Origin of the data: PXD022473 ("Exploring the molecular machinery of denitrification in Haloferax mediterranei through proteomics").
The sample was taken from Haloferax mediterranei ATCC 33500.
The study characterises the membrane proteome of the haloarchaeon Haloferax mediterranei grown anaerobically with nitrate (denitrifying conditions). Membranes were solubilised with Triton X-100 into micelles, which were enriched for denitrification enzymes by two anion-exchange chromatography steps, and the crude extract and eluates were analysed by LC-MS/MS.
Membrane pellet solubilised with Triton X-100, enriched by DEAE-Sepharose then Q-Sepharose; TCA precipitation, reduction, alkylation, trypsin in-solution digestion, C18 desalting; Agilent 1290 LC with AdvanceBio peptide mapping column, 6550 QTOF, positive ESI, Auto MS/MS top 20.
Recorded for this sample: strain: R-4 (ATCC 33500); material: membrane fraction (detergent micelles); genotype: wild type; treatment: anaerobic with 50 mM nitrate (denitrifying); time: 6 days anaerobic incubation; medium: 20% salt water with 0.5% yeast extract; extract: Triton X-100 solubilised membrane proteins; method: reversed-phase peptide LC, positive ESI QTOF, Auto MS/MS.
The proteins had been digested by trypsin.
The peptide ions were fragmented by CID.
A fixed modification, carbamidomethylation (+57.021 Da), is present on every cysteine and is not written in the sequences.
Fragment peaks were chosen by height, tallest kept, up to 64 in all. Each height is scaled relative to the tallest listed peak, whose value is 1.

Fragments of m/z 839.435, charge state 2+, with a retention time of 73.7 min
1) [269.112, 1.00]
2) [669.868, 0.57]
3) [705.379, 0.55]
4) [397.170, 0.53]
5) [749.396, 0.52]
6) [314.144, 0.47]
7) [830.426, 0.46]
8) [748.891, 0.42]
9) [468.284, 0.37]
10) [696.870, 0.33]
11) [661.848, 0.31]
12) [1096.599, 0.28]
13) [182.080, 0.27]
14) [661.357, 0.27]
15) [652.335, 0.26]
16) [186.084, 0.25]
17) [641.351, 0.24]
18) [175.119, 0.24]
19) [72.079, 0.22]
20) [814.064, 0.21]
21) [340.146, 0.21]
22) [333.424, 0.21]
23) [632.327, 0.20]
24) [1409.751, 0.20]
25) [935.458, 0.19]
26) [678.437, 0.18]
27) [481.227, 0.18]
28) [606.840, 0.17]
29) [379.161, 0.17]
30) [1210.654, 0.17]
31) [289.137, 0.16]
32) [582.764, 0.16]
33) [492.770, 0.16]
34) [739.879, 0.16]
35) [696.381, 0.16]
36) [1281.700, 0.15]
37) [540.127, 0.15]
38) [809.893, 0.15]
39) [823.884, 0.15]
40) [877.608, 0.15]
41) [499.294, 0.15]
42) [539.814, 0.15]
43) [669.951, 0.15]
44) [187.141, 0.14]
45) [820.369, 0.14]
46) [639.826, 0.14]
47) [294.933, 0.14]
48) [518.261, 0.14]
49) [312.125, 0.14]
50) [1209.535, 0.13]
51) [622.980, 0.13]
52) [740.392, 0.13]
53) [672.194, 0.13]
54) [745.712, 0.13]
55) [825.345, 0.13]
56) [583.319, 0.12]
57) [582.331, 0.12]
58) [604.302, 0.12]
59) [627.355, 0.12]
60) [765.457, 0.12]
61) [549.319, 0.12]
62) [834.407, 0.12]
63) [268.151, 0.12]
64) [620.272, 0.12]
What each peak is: {"182.080": "y1", "269.112": "y2", "340.146": "y3", "397.170": "y4", "740.392": "y14^2", "468.284": "b4", "678.437": "b6", "765.457": "b7", "1096.599": "b10", "1210.654": "b11", "1281.700": "b12", "641.351": "b12^2", "669.868": "b13^2", "1409.751": "b14", "705.379": "b14^2", "748.891": "b15^2", "379.161": "y4-H2O", "539.814": "b10-H2O^2", "661.357": "b13-NH3^2", "696.381": "b14-H2O^2", "696.870": "b14-NH3^2", "739.879": "b15-H2O^2", "830.426": "precursor-H2O^2", "314.144": "internal NAGA", "749.396": "b15^2 13C"}
Ranking:
1. TPLRPLSMSLNAGASY (very high, 99%)
Theoretical neutral mass: 1676.8556 Da
Cleavages seen: 10 of 15
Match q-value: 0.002
Peptide ends: one end was not made by the enzyme
Order not shown by the fragments: T1-P2, L3-R4, P5-L6, M8-L10